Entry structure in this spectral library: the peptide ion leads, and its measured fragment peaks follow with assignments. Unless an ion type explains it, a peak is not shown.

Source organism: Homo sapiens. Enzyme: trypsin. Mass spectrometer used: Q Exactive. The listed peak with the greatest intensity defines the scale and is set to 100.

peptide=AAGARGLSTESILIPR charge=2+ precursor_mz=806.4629
mz:175.119 | relInt:79 | label:y1
mz:201.123 | relInt:16 | label:LS internal
mz:255.145 | relInt:38 | label:y2-NH3
mz:272.171 | relInt:100 | label:y2
mz:427.242 | relInt:15 | label:b5
mz:698.459 | relInt:30 | label:y6
mz:914.467 | relInt:16 | label:b10
mz:1001.501 | relInt:14 | label:b11
mz:1015.579 | relInt:29 | label:y9
mz:1114.579 | relInt:14 | label:b12
mz:1185.682 | relInt:60 | label:y11
mz:1227.673 | relInt:42 | label:b13
mz:1312.751 | relInt:35 | label:a14
mz:1340.753 | relInt:44 | label:b14
ID confidence: 0.99